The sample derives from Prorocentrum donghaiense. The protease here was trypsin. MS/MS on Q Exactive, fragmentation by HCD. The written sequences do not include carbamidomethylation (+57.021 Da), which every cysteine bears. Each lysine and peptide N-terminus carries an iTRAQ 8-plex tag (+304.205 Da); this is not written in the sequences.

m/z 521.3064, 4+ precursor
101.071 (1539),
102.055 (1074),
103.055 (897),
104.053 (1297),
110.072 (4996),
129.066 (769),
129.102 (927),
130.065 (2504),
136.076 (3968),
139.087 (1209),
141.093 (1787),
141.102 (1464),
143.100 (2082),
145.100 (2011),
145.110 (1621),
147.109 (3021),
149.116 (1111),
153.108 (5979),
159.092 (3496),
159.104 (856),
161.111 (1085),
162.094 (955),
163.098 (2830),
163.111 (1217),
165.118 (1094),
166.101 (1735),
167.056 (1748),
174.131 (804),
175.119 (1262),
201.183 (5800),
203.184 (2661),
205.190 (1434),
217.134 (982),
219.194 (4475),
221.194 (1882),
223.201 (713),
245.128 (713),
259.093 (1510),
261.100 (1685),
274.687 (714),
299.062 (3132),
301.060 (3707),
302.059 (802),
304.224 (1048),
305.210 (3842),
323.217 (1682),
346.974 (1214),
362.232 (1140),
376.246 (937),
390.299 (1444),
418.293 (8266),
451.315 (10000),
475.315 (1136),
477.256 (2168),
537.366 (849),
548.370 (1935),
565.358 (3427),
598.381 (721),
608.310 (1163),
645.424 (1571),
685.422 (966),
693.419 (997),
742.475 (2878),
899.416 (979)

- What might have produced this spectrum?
  IFAGIIM(ox)HHPPPK 95%

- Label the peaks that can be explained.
    451.32 y1
  418.29 b1
  110.07 immonium H
  305.21 intact tag
  565.36 b2
  742.48 y4
  548.37 y2
  323.22 y3++
  645.42 y3
  390.30 a1
  104.05 immonium M
  693.42 b4
  537.37 a2
  274.69 y2++

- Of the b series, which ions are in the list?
  b1, b2 and b4.

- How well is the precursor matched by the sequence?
  The calculated m/z comes out at 521.3090, for an error of -5.0 ppm.

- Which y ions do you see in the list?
  y1, y2, y3 and y4.

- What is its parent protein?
  Ferredoxin thioredoxin reductase alpha chain domain-containing protein (PCOR1329_LOCUS51482, A0ABN9UVK5, Prorocentrum cordatum), residues 60 to 72.